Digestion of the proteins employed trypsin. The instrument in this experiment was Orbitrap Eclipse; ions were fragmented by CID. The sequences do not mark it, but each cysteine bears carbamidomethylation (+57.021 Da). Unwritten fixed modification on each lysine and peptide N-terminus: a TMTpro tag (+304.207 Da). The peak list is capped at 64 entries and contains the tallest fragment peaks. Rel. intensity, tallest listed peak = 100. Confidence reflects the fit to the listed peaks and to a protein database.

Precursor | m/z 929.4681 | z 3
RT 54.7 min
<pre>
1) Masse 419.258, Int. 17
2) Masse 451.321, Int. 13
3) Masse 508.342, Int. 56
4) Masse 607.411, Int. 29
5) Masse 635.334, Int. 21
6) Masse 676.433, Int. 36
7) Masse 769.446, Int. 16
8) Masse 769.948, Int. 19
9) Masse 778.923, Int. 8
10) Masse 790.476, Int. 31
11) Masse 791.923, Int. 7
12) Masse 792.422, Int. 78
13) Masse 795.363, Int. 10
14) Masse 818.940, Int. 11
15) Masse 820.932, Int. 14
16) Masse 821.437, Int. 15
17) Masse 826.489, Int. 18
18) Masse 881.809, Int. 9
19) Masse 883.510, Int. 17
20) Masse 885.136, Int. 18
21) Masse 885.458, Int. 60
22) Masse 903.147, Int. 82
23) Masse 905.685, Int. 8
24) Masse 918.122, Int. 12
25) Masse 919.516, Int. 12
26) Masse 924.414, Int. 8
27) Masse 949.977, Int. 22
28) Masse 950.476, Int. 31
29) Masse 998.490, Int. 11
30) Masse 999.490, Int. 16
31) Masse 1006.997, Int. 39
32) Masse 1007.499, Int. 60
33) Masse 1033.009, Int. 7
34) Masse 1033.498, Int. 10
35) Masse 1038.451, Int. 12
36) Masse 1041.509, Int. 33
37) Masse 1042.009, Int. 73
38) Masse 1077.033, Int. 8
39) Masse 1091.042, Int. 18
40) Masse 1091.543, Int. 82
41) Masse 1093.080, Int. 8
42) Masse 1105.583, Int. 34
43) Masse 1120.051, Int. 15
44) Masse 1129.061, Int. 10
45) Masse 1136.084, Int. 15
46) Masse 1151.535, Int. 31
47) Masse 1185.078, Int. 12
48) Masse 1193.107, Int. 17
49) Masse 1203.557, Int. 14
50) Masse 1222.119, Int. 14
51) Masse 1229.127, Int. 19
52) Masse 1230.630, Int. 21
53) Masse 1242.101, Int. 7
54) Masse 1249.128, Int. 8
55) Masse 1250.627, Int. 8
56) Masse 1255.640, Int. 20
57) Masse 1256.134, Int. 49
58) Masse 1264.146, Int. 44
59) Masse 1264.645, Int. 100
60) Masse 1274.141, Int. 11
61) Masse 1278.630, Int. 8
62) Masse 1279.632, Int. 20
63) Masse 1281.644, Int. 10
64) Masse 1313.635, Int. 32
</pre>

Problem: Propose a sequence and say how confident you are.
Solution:
- NSECENIKGEENS[Phospho]VGK (0.99)

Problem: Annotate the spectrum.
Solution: 792.422 b8^2, 1042.009 b13-H3PO4^2 13C, 885.458 b10^2, 1007.499 b12^2 13C, 508.342 y2, 1006.997 b12^2, 676.433 y4-H3PO4, 1105.583 y8-H3PO4, 1041.509 b13-H3PO4^2, 950.476 b11^2 13C, 790.476 y5-H3PO4, 1151.535 b7, 607.411 y3, 949.977 b11^2, 635.334 b3, 769.948 y9-H3PO4^2 13C, 1091.042 b14-H3PO4^2, 419.258 b1, 769.446 y9-H3PO4^2, 999.490 y6-H2O, 821.437 b9^2 13C, 820.932 b9^2, 1203.557 y8, 451.321 y1, 1038.451 b6, 919.516 y6-H3PO4, 998.490 b12-NH3^2, 795.363 b4, 924.414 b5